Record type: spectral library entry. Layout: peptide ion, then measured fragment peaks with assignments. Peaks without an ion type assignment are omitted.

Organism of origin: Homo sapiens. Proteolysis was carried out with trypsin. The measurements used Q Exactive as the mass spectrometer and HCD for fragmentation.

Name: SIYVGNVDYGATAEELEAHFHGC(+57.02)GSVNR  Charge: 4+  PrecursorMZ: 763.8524
136.076/999 <Y immonium>,
173.128/858 <a2>,
201.123/423 <b2>,
235.144/383 <int YV-CO>,
1021.463/338 <y19++>,
364.186/327 <b3>,
1160.506/256 <y21++>,
172.072/246 <int GN>,
957.431/233 <y17++>,
120.081/222 <F immonium>,
1102.991/175 <y20++>,
871.387/163 <y15++>,
906.908/155 <y16++>,
271.140/151 <int VGN>,
749.336/139 <y7>,
886.393/129 <y8>,
263.139/118 <int YV>,
742.348/118 <y13++>,
806.870/99 <y14++>,
1033.461/99 <y9>,
992.948/98 <y18++>,
621.283/87 <y11++>,
186.124/85 <int NV-CO>,
1170.521/73 <y10>,
386.166/70 <int GNVD>,
1295.574/64 <y24++>,
685.805/63 <y12++>,
214.118/60 <int NV>,
1012.954/58 <y19-NH3++>,
1241.565/56 <y11>,
175.119/56 <y1>
ID confidence: secure